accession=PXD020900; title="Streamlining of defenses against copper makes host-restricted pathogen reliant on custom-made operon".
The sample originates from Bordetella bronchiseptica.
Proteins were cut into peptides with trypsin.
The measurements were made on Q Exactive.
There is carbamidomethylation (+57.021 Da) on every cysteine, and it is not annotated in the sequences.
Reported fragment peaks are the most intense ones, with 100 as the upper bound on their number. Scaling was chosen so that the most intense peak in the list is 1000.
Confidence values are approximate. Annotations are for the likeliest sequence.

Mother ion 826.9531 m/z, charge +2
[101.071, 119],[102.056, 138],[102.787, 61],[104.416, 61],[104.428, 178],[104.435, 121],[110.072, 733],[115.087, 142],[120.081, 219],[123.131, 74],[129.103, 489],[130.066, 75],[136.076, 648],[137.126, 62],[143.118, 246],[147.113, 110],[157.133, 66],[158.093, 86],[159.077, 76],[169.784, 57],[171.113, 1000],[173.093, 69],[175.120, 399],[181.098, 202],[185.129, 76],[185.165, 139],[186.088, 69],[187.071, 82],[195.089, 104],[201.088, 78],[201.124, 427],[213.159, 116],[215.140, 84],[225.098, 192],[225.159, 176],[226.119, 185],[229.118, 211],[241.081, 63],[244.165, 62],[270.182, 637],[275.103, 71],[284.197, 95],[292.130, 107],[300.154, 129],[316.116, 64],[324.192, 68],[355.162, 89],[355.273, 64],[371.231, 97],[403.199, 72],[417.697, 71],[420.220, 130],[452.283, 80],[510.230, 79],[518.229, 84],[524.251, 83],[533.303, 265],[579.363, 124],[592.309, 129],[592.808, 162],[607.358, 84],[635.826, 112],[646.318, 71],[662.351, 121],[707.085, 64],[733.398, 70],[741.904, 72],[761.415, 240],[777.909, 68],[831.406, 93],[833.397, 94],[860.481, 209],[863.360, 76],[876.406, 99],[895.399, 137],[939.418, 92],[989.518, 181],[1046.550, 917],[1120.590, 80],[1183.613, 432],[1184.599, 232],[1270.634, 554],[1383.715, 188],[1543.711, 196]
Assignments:
y1 175.12
y4 420.22
y5 533.30
y6 662.35
y7 761.42
y8 860.48
y9 989.52
y10 1046.55
y11 1183.61
y11^2 592.31
y12 1270.63
y12^2 635.83
y13 1383.72
y14^2 741.90
b2 171.11
b3 270.18
b6 607.36
b11 1120.59
y1-NH3 158.09
y4-NH3 403.20
y14-NH3^2 733.40
b5-H2O 452.28
a2 143.12
a6 579.36
internal GE-CO 159.08
internal VL-CO 185.17
internal GE 187.07
internal HG 195.09
internal LS 201.12
internal VL 213.16
internal SH 225.10
internal EV 229.12
internal AVL 284.20
internal ELG 300.15
internal AVLS 371.23
E immonium 102.06
H immonium 110.07
y11^2 M+1 592.81
Best hit: VAVLSHGEVVELGSTR
Confidence: 99%
Molecular formula: C71H121N21O24
Calculated monoisotopic mass: 1651.8893 Da
Matched intensity: 62%
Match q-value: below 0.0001
Source protein: Methionine import ATP-binding protein MetN (metN, Q7WFU9)
Species: Bordetella bronchiseptica
Order not shown by the fragments: V1-A2, G13-T15